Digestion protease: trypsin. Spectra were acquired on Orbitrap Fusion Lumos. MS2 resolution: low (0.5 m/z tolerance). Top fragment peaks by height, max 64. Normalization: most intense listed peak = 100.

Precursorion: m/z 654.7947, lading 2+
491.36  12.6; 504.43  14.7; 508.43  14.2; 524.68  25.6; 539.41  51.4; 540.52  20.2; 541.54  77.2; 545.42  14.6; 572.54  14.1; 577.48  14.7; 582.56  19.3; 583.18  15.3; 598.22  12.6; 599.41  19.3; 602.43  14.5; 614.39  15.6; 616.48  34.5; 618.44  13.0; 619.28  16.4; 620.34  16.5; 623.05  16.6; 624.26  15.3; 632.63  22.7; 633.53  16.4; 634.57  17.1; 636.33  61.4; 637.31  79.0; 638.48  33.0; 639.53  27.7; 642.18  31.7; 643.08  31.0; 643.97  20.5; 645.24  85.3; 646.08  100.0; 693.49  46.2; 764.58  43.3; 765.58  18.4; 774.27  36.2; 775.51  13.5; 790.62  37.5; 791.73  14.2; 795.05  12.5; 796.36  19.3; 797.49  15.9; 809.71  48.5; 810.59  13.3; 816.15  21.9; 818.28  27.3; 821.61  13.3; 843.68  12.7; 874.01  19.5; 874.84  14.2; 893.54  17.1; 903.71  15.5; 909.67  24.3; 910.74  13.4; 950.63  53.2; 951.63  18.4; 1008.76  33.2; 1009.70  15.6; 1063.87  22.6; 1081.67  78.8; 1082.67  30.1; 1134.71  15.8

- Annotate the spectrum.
  646.08 (prec-H2O^2); 1081.67 (y9); 541.54 (y9^2); 636.33 (y4); 950.63 (y8); 693.49 (y5); 764.58 (y6); 616.48 (b6); 1082.67 (y9 M+1); 599.41 (b6-NH3); 951.63 (y8 M+1); 765.58 (y6 M+1); 893.54 (y7); 1134.71 (b10); 545.42 (b5); 508.43 (y3); 618.44 (y4-H2O); 491.36 (y3-NH3)

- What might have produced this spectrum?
  NIMGEAGQM(+15.99)WR
Match confidence: 99%

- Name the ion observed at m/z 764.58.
  The peak at m/z 764.58 comes from y6, that is, the last 6 residues (AGQMWR), charge 1+.